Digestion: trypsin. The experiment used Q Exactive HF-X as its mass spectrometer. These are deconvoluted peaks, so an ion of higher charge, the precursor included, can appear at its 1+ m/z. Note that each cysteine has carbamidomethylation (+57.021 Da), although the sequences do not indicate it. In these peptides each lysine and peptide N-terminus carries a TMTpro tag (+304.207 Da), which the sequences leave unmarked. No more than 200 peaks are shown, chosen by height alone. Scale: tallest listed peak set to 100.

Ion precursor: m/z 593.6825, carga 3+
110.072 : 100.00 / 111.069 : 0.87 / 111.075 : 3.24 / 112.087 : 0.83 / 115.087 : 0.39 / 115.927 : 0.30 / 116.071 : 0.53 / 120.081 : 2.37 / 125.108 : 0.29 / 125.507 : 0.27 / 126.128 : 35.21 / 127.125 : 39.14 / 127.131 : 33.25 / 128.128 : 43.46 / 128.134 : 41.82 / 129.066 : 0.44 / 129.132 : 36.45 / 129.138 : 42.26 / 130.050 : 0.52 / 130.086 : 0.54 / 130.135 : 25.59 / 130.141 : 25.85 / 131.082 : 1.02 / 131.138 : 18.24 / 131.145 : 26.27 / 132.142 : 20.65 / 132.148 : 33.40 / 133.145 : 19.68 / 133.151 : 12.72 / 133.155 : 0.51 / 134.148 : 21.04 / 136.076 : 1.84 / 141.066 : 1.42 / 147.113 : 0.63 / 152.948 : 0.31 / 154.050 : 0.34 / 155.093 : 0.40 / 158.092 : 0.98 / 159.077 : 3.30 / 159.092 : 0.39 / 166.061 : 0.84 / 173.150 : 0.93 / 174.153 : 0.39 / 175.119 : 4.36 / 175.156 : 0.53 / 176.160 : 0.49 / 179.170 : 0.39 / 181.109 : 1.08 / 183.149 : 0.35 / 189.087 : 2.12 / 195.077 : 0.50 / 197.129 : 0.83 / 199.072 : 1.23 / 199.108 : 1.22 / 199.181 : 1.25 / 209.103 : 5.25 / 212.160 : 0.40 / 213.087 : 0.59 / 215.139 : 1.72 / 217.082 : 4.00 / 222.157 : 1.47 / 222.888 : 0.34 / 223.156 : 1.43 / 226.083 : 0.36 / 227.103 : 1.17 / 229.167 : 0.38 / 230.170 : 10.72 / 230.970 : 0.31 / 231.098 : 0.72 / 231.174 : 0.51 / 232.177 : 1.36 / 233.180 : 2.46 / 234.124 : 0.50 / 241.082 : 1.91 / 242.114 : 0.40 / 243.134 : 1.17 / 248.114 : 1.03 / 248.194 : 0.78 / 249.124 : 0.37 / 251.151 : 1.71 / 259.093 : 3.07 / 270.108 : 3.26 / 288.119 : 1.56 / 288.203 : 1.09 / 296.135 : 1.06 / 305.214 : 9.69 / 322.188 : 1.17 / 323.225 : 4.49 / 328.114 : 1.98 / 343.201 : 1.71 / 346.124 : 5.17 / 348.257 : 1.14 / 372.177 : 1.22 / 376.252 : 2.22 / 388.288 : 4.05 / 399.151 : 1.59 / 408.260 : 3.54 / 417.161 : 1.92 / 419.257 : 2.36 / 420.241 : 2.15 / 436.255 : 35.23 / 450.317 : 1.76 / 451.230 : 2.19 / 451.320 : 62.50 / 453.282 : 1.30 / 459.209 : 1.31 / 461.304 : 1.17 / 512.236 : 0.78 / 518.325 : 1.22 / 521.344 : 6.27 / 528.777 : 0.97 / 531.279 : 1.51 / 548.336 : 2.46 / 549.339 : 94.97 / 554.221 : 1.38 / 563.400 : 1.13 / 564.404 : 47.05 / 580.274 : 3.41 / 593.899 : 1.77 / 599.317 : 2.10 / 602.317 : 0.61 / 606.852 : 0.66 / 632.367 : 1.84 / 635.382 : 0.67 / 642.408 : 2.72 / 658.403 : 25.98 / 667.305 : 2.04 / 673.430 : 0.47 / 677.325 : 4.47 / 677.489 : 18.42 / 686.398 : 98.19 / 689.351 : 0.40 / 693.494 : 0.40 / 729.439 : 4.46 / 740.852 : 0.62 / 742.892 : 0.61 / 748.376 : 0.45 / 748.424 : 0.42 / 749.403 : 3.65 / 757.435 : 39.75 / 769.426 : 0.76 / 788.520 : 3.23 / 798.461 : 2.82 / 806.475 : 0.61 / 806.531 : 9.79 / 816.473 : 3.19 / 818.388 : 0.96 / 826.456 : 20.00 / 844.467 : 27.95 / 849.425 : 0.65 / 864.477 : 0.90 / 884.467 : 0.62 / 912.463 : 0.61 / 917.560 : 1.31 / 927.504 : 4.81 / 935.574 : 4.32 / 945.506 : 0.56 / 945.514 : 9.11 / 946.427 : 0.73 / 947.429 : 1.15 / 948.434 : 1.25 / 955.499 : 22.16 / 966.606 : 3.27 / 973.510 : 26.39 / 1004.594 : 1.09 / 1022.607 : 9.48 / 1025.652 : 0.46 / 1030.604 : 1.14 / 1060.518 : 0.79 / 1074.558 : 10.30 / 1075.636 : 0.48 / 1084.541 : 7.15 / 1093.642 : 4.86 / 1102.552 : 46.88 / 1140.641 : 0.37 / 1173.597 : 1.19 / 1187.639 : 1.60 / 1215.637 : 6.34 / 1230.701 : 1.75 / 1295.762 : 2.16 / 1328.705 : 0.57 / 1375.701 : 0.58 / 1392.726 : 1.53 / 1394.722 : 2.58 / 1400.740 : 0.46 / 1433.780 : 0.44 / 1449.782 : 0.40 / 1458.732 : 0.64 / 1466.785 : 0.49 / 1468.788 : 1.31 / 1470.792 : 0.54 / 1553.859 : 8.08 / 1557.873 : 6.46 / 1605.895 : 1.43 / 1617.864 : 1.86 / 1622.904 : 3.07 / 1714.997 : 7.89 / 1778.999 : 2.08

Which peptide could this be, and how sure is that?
{"MLHASEELLK": "high, 99%"}

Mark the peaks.
451.320 y1 +K; 564.404 y2 +L; 677.489 y3 +L; 806.531 y4 +E; 935.574 y5 +E; 1022.607 y6 +S; 1093.642 y7 +A; 1230.701 y8 +H; 436.255 b1 +M; 549.339 b2 +L; 686.398 b3 +H; 757.435 b4 +A; 844.467 b5 +S; 973.510 b6 +E; 1102.552 b7 +E; 1215.637 b8 +L; 788.520 y4-H2O; 917.560 y5-H2O; 1004.594 y6-H2O; 1075.636 y7-H2O; 606.852 y8-H2O(2+); 826.456 b5-H2O; 955.499 b6-H2O; 1084.541 b7-H2O; 599.317 b8-H2O(2+); 408.260 a1; 521.344 a2; 658.403 a3; 729.439 a4; 816.473 a5; 945.514 a6; 1074.558 a7; 1187.639 a8; 131.082 internal-AS-CO; 141.066 internal-AS-H2O; 159.077 internal-AS; 181.109 internal-HA-CO; 189.087 internal-SE-CO; 199.072 internal-SE-H2O; 209.103 internal-HA; 215.139 internal-EL-CO; 217.082 internal-SE; 223.156 internal-LH-CO; 231.098 internal-EE-CO; 241.082 internal-EE-H2O; 243.134 internal-EL; 251.151 internal-LH; 259.093 internal-EE; 270.108 internal-ASE-H2O; 288.119 internal-ASE; 296.135 internal-HAS; 322.188 internal-LHA; 328.114 internal-SEE-H2O; 346.124 internal-SEE; 372.177 internal-EEL; 417.161 internal-ASEE; 459.209 internal-SEEL; 110.072 imm(H); 305.214 tag ion; 126.128 tag reporter; 127.125 tag reporter; 127.131 tag reporter; 128.128 tag reporter; 128.134 tag reporter; 129.132 tag reporter; 129.138 tag reporter; 130.135 tag reporter; 130.141 tag reporter; 131.138 tag reporter; 131.145 tag reporter; 132.142 tag reporter; 132.148 tag reporter; 133.145 tag reporter; 133.151 tag reporter; 133.155 tag reporter; 134.148 tag reporter; 111.075 imm(H) iso1

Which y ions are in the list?
y1, y2, y3, y4, y5, y6, y7 and y8.

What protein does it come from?
Nucleoside diphosphate kinase (LOC103059065, A0A9F2NHJ4), residues 41 to 50.

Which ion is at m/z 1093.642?
The ion observed at m/z 1093.642 is y7. It represents the last 7 residues (ASEELLK), charge 1+.

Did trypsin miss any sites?
None were missed.